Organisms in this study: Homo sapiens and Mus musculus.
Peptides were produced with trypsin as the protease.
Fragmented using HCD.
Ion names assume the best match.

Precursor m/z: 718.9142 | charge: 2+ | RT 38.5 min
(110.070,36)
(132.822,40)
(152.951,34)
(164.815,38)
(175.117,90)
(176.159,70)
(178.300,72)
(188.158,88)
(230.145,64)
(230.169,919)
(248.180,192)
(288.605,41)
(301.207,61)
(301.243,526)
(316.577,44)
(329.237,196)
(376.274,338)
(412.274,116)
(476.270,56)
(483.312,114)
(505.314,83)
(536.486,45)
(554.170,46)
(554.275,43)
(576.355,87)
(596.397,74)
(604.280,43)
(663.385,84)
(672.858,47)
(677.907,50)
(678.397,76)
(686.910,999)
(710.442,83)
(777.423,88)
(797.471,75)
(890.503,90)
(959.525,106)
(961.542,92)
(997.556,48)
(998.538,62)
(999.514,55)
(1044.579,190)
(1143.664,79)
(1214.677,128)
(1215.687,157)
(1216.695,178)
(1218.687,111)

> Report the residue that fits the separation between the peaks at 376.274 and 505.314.
Gap 129.040: glutamate (E), residue mass 129.043.

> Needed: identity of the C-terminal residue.
Lysine, written K.

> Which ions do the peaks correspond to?
ion	m/z
y1+ +K[TMT6plex]	376.274
y2+ +E	505.314
y3+ +A	576.355
y4+ +S	663.385
y5+ +N	777.423
y6+ +L	890.503
y7+ +A	961.542
b1+ +[TMT6plex]-V	329.237
b2+ +M[Oxidation]	476.270
y8-CH4SO+	1044.579
b2-CH4SO+	412.274
b3-CH4SO+	483.312
a1+	301.243
p-CH4SO++	686.910
tag ion	230.169

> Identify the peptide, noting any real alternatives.
[TMT6plex]-VM[Oxidation]ALNSAEK[TMT6plex], confident

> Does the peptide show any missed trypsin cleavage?
There are none.